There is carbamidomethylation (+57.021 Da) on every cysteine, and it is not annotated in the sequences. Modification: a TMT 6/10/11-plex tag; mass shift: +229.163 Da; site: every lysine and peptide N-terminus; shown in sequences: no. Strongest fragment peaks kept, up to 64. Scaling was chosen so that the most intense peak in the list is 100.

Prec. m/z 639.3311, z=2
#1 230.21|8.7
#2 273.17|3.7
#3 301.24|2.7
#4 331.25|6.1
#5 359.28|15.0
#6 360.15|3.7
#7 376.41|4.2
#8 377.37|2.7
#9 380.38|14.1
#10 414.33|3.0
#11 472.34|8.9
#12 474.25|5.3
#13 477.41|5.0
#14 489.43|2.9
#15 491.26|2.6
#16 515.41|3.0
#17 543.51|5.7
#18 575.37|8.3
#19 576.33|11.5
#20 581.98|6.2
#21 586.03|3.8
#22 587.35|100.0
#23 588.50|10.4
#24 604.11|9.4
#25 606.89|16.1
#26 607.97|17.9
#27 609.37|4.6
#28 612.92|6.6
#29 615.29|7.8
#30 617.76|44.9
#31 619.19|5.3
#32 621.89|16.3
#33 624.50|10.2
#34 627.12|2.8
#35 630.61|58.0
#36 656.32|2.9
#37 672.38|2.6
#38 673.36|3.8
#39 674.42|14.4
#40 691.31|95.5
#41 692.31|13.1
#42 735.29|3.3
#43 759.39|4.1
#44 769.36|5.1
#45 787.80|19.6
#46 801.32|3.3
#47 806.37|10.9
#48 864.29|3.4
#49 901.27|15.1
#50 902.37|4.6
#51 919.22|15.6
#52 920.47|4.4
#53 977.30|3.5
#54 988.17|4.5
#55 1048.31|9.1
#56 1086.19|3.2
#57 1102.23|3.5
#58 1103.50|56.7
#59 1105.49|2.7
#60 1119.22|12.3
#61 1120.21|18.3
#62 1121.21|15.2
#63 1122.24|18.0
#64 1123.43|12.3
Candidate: ELDSLNSDR
Confidence in the match: very high, 99%
Also possible: -
Intensity explained: 56%
Source protein: D-beta-hydroxybutyrate dehydrogenase, mitochondrial (BDH1, Q02338)
Protein positions: 98-106
Taxon: Homo sapiens
Measured neutral mass: 1276.648 Da
Order taken from the database: S7-D8
Marked peaks:
- 491.26: y4
- 604.11: y5
- 691.31: y6
- 806.37: y7
- 919.22: y8
- 359.28: b1
- 472.34: b2
- 587.35: b3
- 674.42: b4
- 901.27: b6
- 1103.50: b8
- 273.17: y2-NH3
- 474.25: y4-NH3
- 673.36: y6-H2O
- 656.32: b4-H2O
- 769.36: b5-H2O
- 331.25: a1
- 759.39: a5
- 630.61: p-H2O++
- 588.50: b3 isotope
- 692.31: y6 isotope

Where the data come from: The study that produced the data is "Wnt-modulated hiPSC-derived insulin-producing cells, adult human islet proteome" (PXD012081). Species of origin: Homo sapiens. Sample conditions: run type: fraction series; material: hiPSC-derived pancreatic endocrine cells and adult pancreatic islets (mixed in TMT pool); extract: basic pH reversed-phase peptide fraction. Proteins were proteolysed with trypsin. The fragmentation method was CID, and the measurements were made on Orbitrap Fusion. Low-resolution MS/MS; allow 0.5 m/z on fragment masses.